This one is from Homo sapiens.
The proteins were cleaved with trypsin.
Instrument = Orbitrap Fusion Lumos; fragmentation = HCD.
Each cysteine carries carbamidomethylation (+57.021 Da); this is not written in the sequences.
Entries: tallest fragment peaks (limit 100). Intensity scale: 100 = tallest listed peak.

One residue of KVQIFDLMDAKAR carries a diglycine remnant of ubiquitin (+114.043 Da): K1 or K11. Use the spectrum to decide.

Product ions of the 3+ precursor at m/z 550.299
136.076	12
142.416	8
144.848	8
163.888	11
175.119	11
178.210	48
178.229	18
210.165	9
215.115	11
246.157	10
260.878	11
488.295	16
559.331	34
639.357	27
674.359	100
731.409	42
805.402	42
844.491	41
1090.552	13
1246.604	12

Modified at K11: KVQIFDLMDAK(gg)AR. The ion evidence from y5 at 674.359, b6 at 731.409 and y6 at 805.402 matches a modified K11 and not a modification on K1.

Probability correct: 99%
Marked peaks: {"y1": 175.12, "y2": 246.16, "y3": 488.30, "y4": 559.33, "y5": 674.36, "b6": 731.41, "y6": 805.40, "b7": 844.49, "b9": 1090.55}